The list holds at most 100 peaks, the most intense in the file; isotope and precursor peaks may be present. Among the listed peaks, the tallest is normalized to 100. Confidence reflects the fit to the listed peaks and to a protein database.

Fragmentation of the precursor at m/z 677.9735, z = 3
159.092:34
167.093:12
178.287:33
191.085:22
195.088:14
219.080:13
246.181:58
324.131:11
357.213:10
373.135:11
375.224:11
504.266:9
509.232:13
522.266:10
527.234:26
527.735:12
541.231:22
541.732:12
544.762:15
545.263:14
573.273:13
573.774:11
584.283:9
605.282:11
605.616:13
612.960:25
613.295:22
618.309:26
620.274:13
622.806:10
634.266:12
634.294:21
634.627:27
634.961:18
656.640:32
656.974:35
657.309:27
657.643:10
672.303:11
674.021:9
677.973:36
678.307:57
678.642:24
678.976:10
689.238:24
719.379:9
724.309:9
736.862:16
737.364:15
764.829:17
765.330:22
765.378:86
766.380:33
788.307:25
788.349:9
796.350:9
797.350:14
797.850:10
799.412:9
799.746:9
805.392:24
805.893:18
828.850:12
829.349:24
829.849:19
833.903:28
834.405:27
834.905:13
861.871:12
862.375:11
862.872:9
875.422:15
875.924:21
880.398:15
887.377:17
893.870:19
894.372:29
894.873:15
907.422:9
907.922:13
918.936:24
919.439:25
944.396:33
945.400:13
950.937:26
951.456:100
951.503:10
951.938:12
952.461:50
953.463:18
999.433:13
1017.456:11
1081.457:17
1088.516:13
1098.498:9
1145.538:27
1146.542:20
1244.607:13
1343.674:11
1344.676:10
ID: MSM[+15.9949]GHEVVGHWFNEEVK
Match confidence: 99%
Other candidates: none close
Modifications: oxidation on M3 | Monoisotopic mass: 2030.8979 Da | Matched intensity: 83% | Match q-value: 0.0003 | Protein match: UPF0231 protein YacL (yacL, P0A8E6) | Protein positions: 17-33 | Precursor neutral mass: 2030.899 Da
Peak identities:
* 246.181 = y2 +VK
* 375.224 = y3 +E
* 504.266 = y4 +E
* 618.309 = y5 +N
* 765.378 = y6 +F
* 951.456 = y7 +W
* 1088.516 = y8 +H
* 544.762 = y8^2
* 1145.538 = y9 +G
* 573.273 = y9^2
* 1244.607 = y10 +V
* 622.806 = y10^2
* 1343.674 = y11 +V
* 736.862 = y12^2 +E
* 805.392 = y13^2 +H
* 833.903 = y14^2 +G
* 907.422 = y15^2 +M[+15.9949]
* 605.282 = y15^3
* 950.937 = y16^2 +S
* 634.294 = y16^3
* 219.080 = b2 +MS
* 689.238 = b6
* 788.307 = b7 +V
* 887.377 = b8 +V
* 944.396 = b9 +G
* 1081.457 = b10 +H
* 541.231 = b10^2
* 634.266 = b11^2 +W
* 764.829 = b13^2 +FN
* 829.349 = b14^2 +E
* 893.870 = b15^2 +E
* 357.213 = y3-H2O
* 875.422 = y15-CH4SO^2
* 918.936 = y16-CH4SO^2
* 724.309 = b7-CH4SO
* 880.398 = b9-CH4SO
* 1017.456 = b10-CH4SO
* 191.085 = a2
* 656.640 = precursor-CH4SO^3
* 672.303 = precursor-NH3^3
* 677.973 = precursor^3
* 167.093 = int. GH-CO
* 195.088 = int. GH
* 324.131 = int. GHE
* 373.135 = int. NEE
* 159.092 = Imm-W
* 541.732 = b10^2+i
* 545.263 = y8^2+i
* 573.774 = y9^2+i
* 605.616 = y15^3+i
* 634.627 = y16^3+i
* 634.961 = y16^3+2i
* 656.974 = precursor-CH4SO^3+i
* 657.309 = precursor-CH4SO^3+2i
* 657.643 = precursor-CH4SO^3+3i
* 678.307 = precursor^3+i
* 678.642 = precursor^3+2i
* 678.976 = precursor^3+3i
* 737.364 = y12^2+i
* 765.330 = b13^2+i
* 766.380 = y6+i
* 805.893 = y13^2+i
* 829.849 = b14^2+i
* 834.405 = y14^2+i
* 834.905 = y14^2+2i
* 875.924 = y15-CH4SO^2+i
* 894.372 = b15^2+i
* 894.873 = b15^2+2i
* 907.922 = y15^2+i
* 919.439 = y16-CH4SO^2+i
* 945.400 = b9+i
* 952.461 = y7+i
* 953.463 = y7+2i
* 1146.542 = y9+i
* 1344.676 = y11+i

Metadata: Organism of origin: Escherichia coli. The sample: run type: fraction series; strain: K12; material: affinity pull-down eluate from cell lysate; genotype: SPA-tagged yacL; treatment: anti-FLAG pull-down, bait YacL; extract: sulfo-SDA crosslinked tryptic peptides, peptide size exclusion fraction; fraction: SEC fraction 08. Peptides were produced with trypsin as the protease. The mass spectrometer used for acquisition was Orbitrap Fusion Lumos.